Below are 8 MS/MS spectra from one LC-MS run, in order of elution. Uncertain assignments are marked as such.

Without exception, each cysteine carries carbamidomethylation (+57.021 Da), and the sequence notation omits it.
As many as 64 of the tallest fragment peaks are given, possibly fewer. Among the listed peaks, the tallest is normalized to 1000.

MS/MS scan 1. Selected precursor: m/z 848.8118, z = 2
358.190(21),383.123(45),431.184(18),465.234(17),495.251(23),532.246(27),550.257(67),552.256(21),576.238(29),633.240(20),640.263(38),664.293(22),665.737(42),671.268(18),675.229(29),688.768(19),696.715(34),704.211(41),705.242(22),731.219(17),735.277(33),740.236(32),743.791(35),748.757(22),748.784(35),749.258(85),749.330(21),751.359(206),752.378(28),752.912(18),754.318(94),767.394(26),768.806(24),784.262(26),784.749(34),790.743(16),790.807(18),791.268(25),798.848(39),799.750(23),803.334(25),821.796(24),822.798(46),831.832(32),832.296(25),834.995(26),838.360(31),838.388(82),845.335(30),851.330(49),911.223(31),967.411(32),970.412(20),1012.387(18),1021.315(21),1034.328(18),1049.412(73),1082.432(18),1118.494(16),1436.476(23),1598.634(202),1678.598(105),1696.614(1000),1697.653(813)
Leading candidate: ISSCS(+79.97)DESSNSNSSR (fair); else ISS(+79.97)CSDESSNSNSSR (speculative)
The peaks do not settle the modification site.
Annotated peaks, assuming the first:
358.190(21) "?",383.123(45) "?",431.184(18) "?",465.234(17) "?",495.251(23) "?",532.246(27) "y5-H2O+",550.257(67) "y5+",552.256(21) "?",576.238(29) "y11-H3PO4++",633.240(20) "?",640.263(38) "?",664.293(22) "y6+",665.737(42) "?",671.268(18) "?",675.229(29) "?",688.768(19) "?",696.715(34) "y12-NH3++",704.211(41) "?",705.242(22) "y12++",731.219(17) "?",735.277(33) "?",740.236(32) "y13-NH3++",743.791(35) "?",748.757(22) "y13++",748.784(35) "?",749.258(85) "?",749.330(21) "?",751.359(206) "?",752.378(28) "?",752.912(18) "?",754.318(94) "?",767.394(26) "?",768.806(24) "?",784.262(26) "?",784.749(34) "?",790.743(16) "?",790.807(18) "?",791.268(25) "?",798.848(39) "?",799.750(23) "?",803.334(25) "?",821.796(24) "?",822.798(46) "?",831.832(32) "?",832.296(25) "?",834.995(26) "?",838.360(31) "y8+",838.388(82) "?",845.335(30) "?",851.330(49) "?",911.223(31) "?",967.411(32) "y9+",970.412(20) "?",1012.387(18) "?",1021.315(21) "?",1034.328(18) "?",1049.412(73) "?",1082.432(18) "y10+",1118.494(16) "?",1436.476(23) "?",1598.634(202) "?",1678.598(105) "?",1696.614(1000) "precursor+",1697.653(813) "?"

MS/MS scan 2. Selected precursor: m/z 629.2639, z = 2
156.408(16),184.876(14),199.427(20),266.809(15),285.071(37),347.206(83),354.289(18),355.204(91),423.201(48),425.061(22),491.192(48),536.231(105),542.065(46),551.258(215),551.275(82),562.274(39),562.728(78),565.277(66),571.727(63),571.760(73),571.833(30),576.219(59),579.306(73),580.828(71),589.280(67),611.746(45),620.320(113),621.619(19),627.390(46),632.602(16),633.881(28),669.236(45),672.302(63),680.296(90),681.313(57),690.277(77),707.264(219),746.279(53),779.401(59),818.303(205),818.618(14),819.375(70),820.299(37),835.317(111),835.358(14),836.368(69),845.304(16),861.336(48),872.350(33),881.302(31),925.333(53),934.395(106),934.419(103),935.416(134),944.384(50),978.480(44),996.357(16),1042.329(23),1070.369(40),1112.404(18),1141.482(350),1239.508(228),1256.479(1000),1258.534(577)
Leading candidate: DAHVQESY(+79.97)TK (firm)
Annotated peaks:
156.408(16) "?",184.876(14) "?",199.427(20) "?",266.809(15) "?",285.071(37) "?",347.206(83) "?",354.289(18) "?",355.204(91) "?",423.201(48) "b4+",425.061(22) "?",491.192(48) "y3+",536.231(105) "y8++",542.065(46) "?",551.258(215) "b5+",551.275(82) "?",562.274(39) "?",562.728(78) "?",565.277(66) "?",571.727(63) "?",571.760(73) "?",571.833(30) "?",576.219(59) "?",579.306(73) "?",580.828(71) "?",589.280(67) "?",611.746(45) "?",620.320(113) "?",621.619(19) "?",627.390(46) "?",632.602(16) "?",633.881(28) "?",669.236(45) "?",672.302(63) "?",680.296(90) "b6+",681.313(57) "?",690.277(77) "?",707.264(219) "y5+",746.279(53) "?",779.401(59) "?",818.303(205) "y6-NH3+",818.618(14) "?",819.375(70) "?",820.299(37) "?",835.317(111) "y6+",835.358(14) "?",836.368(69) "?",845.304(16) "?",861.336(48) "?",872.350(33) "?",881.302(31) "?",925.333(53) "?",934.395(106) "y7+",934.419(103) "?",935.416(134) "?",944.384(50) "?",978.480(44) "?",996.357(16) "?",1042.329(23) "?",1070.369(40) "?",1112.404(18) "?",1141.482(350) "?",1239.508(228) "?",1256.479(1000) "?",1258.534(577) "?"

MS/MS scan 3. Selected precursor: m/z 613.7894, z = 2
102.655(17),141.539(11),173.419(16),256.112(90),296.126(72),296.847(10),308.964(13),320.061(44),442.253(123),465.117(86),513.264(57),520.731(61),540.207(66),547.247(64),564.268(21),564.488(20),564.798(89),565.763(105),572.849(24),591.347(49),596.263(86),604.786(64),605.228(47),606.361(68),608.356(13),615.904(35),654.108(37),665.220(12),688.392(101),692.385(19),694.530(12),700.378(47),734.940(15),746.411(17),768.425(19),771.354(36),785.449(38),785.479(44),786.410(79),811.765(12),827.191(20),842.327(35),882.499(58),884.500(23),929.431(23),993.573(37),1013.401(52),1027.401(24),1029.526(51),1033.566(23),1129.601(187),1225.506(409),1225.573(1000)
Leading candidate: YT(+79.97)PPPHHIGK (fair); else Y(+79.97)TPPPHHIGK (speculative)
The peaks do not settle the modification site.
Annotated peaks, assuming the first:
102.655(17) "?",141.539(11) "?",173.419(16) "?",256.112(90) "?",296.126(72) "?",296.847(10) "?",308.964(13) "?",320.061(44) "?",442.253(123) "?",465.117(86) "?",513.264(57) "?",520.731(61) "?",540.207(66) "?",547.247(64) "?",564.268(21) "?",564.488(20) "?",564.798(89) "precursor-H3PO4++",565.763(105) "?",572.849(24) "?",591.347(49) "y5+",596.263(86) "?",604.786(64) "precursor-H2O++",605.228(47) "?",606.361(68) "?",608.356(13) "?",615.904(35) "?",654.108(37) "?",665.220(12) "?",688.392(101) "y6+",692.385(19) "?",694.530(12) "?",700.378(47) "?",734.940(15) "?",746.411(17) "?",768.425(19) "y7-NH3+",771.354(36) "?",785.449(38) "y7+",785.479(44) "?",786.410(79) "?",811.765(12) "?",827.191(20) "?",842.327(35) "?",882.499(58) "y8+",884.500(23) "?",929.431(23) "?",993.573(37) "?",1013.401(52) "?",1027.401(24) "?",1029.526(51) "?",1033.566(23) "?",1129.601(187) "?",1225.506(409) "?",1225.573(1000) "?"

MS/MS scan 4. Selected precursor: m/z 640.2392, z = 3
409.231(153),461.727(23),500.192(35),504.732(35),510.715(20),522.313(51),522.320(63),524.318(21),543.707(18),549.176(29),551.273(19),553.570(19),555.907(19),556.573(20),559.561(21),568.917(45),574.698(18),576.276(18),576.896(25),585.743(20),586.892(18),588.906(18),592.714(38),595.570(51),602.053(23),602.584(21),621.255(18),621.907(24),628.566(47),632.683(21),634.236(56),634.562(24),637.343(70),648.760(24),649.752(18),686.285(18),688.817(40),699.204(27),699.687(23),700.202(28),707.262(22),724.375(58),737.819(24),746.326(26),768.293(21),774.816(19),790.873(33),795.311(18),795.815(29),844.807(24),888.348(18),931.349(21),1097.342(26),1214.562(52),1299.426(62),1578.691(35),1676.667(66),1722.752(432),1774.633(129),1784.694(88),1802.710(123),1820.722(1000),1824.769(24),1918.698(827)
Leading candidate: GSSDGRGS(+79.97)DS(+79.97)ESDLPHR (fair); else GSS(+79.97)DGRGSDS(+79.97)ESDLPHR (speculative); else GS(+79.97)SDGRGSDS(+79.97)ESDLPHR (speculative)
The peaks do not settle the modification site.
Annotated peaks, assuming the first:
409.231(153) "y3+",461.727(23) "y8-H3PO4++",500.192(35) "?",504.732(35) "?",510.715(20) "y8++",522.313(51) "y4+",522.320(63) "?",524.318(21) "?",543.707(18) "?",549.176(29) "b11-H3PO4++",551.273(19) "?",553.570(19) "?",555.907(19) "?",556.573(20) "?",559.561(21) "?",568.917(45) "?",574.698(18) "?",576.276(18) "?",576.896(25) "?",585.743(20) "?",586.892(18) "?",588.906(18) "?",592.714(38) "?",595.570(51) "?",602.053(23) "?",602.584(21) "?",621.255(18) "?",621.907(24) "?",628.566(47) "?",632.683(21) "b12-H2O++",634.236(56) "precursor-H2O+++",634.562(24) "precursor-NH3+++",637.343(70) "y5+",648.760(24) "?",649.752(18) "?",686.285(18) "b8-H3PO4+",688.817(40) "?",699.204(27) "b13++",699.687(23) "?",700.202(28) "?",707.262(22) "?",724.375(58) "y6+",737.819(24) "y13-H3PO4++",746.326(26) "?",768.293(21) "?",774.816(19) "?",790.873(33) "?",795.311(18) "y14-H3PO4++",795.815(29) "y14-H3PO4++ isotope",844.807(24) "?",888.348(18) "?",931.349(21) "y16++",1097.342(26) "b11-H3PO4+",1214.562(52) "?",1299.426(62) "b13-H3PO4+",1578.691(35) "?",1676.667(66) "y15-H3PO4+",1722.752(432) "?",1774.633(129) "y15+",1784.694(88) "?",1802.710(123) "?",1820.722(1000) "?",1824.769(24) "?",1918.698(827) "precursor+"

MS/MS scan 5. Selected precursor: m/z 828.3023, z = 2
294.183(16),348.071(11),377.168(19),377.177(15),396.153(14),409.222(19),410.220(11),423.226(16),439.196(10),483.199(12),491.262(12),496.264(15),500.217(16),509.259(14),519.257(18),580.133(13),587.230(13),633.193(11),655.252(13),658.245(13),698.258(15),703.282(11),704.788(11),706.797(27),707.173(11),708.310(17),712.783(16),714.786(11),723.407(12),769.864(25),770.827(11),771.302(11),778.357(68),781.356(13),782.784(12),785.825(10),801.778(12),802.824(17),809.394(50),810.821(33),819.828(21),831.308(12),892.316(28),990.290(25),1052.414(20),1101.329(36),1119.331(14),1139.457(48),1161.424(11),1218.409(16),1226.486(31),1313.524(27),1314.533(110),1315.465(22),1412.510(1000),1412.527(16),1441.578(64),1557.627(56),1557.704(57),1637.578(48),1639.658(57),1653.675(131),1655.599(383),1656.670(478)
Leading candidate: ENPPVEDSS(+79.97)DEDDK (tentative); else ENPPVEDS(+79.97)SDEDDK (tentative)
The peaks do not settle the modification site.
Annotated peaks, assuming the first:
294.183(16) "internal PPV",348.071(11) "?",377.168(19) "y3+",377.177(15) "?",396.153(14) "?",409.222(19) "?",410.220(11) "?",423.226(16) "internal PPVE",439.196(10) "?",483.199(12) "?",491.262(12) "?",496.264(15) "?",500.217(16) "?",509.259(14) "?",519.257(18) "b5-H2O+",580.133(13) "?",587.230(13) "?",633.193(11) "?",655.252(13) "?",658.245(13) "y11++",698.258(15) "y12-NH3++",703.282(11) "?",704.788(11) "?",706.797(27) "?",707.173(11) "?",708.310(17) "?",712.783(16) "?",714.786(11) "y13-H3PO4++",723.407(12) "?",769.864(25) "?",770.827(11) "?",771.302(11) "?",778.357(68) "?",781.356(13) "?",782.784(12) "?",785.825(10) "?",801.778(12) "?",802.824(17) "?",809.394(50) "?",810.821(33) "?",819.828(21) "?",831.308(12) "?",892.316(28) "y8-H3PO4+",990.290(25) "y8+",1052.414(20) "b10-H3PO4+",1101.329(36) "y9-H2O+",1119.331(14) "y9+",1139.457(48) "?",1161.424(11) "?",1218.409(16) "y10+",1226.486(31) "?",1313.524(27) "?",1314.533(110) "y12-H3PO4+",1315.465(22) "y11+",1412.510(1000) "y12+",1412.527(16) "?",1441.578(64) "?",1557.627(56) "?",1557.704(57) "?",1637.578(48) "?",1639.658(57) "?",1653.675(131) "?",1655.599(383) "precursor+",1656.670(478) "?"

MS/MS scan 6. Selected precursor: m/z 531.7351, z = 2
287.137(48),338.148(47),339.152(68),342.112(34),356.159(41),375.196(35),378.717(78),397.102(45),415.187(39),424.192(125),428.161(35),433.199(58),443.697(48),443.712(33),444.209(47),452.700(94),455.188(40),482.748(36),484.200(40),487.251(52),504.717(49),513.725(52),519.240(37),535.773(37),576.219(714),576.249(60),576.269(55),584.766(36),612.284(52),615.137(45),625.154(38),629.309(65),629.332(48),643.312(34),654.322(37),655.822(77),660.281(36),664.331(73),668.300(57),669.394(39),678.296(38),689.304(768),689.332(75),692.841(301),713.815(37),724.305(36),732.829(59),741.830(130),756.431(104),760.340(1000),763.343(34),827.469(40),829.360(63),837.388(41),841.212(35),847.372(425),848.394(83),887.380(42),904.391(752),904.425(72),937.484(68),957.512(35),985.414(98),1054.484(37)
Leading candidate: SAGSALY(+79.97)ASR (firm)
Annotated peaks:
287.137(48) "internal AGSA",338.148(47) "?",339.152(68) "?",342.112(34) "?",356.159(41) "b5-H2O+",375.196(35) "?",378.717(78) "?",397.102(45) "?",415.187(39) "y7-H2O++",424.192(125) "y7++",428.161(35) "internal ALY(+79.97)",433.199(58) "?",443.697(48) "y8-H2O++",443.712(33) "?",444.209(47) "?",452.700(94) "y8++",455.188(40) "?",482.748(36) "precursor-H3PO4++",484.200(40) "?",487.251(52) "b6+",504.717(49) "?",513.725(52) "?",519.240(37) "?",535.773(37) "?",576.219(714) "y4+",576.249(60) "?",576.269(55) "?",584.766(36) "?",612.284(52) "?",615.137(45) "?",625.154(38) "?",629.309(65) "?",629.332(48) "?",643.312(34) "?",654.322(37) "?",655.822(77) "?",660.281(36) "?",664.331(73) "?",668.300(57) "?",669.394(39) "?",678.296(38) "?",689.304(768) "y5+",689.332(75) "?",692.841(301) "?",713.815(37) "?",724.305(36) "?",732.829(59) "?",741.830(130) "?",756.431(104) "?",760.340(1000) "y6+",763.343(34) "?",827.469(40) "?",829.360(63) "y7-H2O+",837.388(41) "?",841.212(35) "?",847.372(425) "y7+",848.394(83) "?",887.380(42) "?",904.391(752) "y8+",904.425(72) "?",937.484(68) "?",957.512(35) "?",985.414(98) "?",1054.484(37) "?"

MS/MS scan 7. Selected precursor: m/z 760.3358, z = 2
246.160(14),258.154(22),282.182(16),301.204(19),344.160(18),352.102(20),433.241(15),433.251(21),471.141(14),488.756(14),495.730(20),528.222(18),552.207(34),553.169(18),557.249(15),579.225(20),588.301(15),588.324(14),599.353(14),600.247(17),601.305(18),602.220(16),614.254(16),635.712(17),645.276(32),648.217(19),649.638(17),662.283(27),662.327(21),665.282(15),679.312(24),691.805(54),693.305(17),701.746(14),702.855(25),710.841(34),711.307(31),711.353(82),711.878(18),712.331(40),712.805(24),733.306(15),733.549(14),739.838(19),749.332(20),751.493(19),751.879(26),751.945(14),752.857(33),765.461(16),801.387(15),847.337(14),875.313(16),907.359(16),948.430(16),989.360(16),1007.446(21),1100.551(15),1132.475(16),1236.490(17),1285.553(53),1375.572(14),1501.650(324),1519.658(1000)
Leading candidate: HPSS(+79.97)PECLVSAQK (fair); else HPS(+79.97)SPECLVSAQK (speculative)
The peaks do not settle the modification site.
Annotated peaks, assuming the first:
246.160(14) "?",258.154(22) "?",282.182(16) "?",301.204(19) "?",344.160(18) "?",352.102(20) "?",433.241(15) "y4+",433.251(21) "?",471.141(14) "b4-H2O+",488.756(14) "?",495.730(20) "?",528.222(18) "?",552.207(34) "?",553.169(18) "?",557.249(15) "?",579.225(20) "?",588.301(15) "?",588.324(14) "?",599.353(14) "?",600.247(17) "?",601.305(18) "?",602.220(16) "?",614.254(16) "b11-H2O++",635.712(17) "?",645.276(32) "?",648.217(19) "?",649.638(17) "?",662.283(27) "?",662.327(21) "?",665.282(15) "?",679.312(24) "?",691.805(54) "y12++",693.305(17) "?",701.746(14) "?",702.855(25) "?",710.841(34) "?",711.307(31) "?",711.353(82) "precursor-H3PO4++",711.878(18) "?",712.331(40) "?",712.805(24) "?",733.306(15) "?",733.549(14) "?",739.838(19) "?",749.332(20) "?",751.493(19) "?",751.879(26) "?",751.945(14) "?",752.857(33) "?",765.461(16) "?",801.387(15) "?",847.337(14) "?",875.313(16) "?",907.359(16) "?",948.430(16) "?",989.360(16) "?",1007.446(21) "?",1100.551(15) "y10-H3PO4+",1132.475(16) "?",1236.490(17) "?",1285.553(53) "y11+",1375.572(14) "?",1501.650(324) "?",1519.658(1000) "precursor+"

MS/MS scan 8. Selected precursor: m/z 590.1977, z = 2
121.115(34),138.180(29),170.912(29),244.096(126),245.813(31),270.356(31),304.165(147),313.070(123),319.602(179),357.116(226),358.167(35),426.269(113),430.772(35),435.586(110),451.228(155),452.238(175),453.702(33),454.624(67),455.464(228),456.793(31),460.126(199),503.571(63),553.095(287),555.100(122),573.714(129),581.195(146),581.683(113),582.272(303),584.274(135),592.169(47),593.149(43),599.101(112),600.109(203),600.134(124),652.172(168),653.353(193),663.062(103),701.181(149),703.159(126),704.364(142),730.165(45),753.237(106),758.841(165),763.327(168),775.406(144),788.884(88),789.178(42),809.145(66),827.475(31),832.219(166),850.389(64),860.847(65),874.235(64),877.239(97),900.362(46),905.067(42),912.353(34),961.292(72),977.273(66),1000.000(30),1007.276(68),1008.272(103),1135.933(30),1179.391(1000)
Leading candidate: QDHAT(+79.97)Y(+79.97)ER (fair)
Annotated peaks:
121.115(34) "?",138.180(29) "?",170.912(29) "?",244.096(126) "b2+",245.813(31) "?",270.356(31) "?",304.165(147) "y2+",313.070(123) "?",319.602(179) "?",357.116(226) "?",358.167(35) "?",426.269(113) "?",430.772(35) "?",435.586(110) "?",451.228(155) "?",452.238(175) "?",453.702(33) "?",454.624(67) "?",455.464(228) "?",456.793(31) "?",460.126(199) "?",503.571(63) "?",553.095(287) "?",555.100(122) "?",573.714(129) "?",581.195(146) "precursor-H2O++",581.683(113) "precursor-NH3++",582.272(303) "?",584.274(135) "?",592.169(47) "?",593.149(43) "?",599.101(112) "?",600.109(203) "?",600.134(124) "?",652.172(168) "?",653.353(193) "?",663.062(103) "?",701.181(149) "?",703.159(126) "?",704.364(142) "?",730.165(45) "?",753.237(106) "?",758.841(165) "?",763.327(168) "?",775.406(144) "?",788.884(88) "?",789.178(42) "?",809.145(66) "?",827.475(31) "?",832.219(166) "?",850.389(64) "?",860.847(65) "?",874.235(64) "?",877.239(97) "?",900.362(46) "?",905.067(42) "?",912.353(34) "?",961.292(72) "?",977.273(66) "?",1000.000(30) "?",1007.276(68) "?",1008.272(103) "?",1135.933(30) "?",1179.391(1000) "precursor+"

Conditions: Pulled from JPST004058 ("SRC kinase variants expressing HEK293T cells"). Species of origin: Homo sapiens. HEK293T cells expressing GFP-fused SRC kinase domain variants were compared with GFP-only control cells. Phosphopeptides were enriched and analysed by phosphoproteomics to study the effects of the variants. Recorded for this sample: strain: HEK293T; material: cell lysate; extract: TiO2 phosphopeptide enrichment. The proteins underwent trypsin digestion.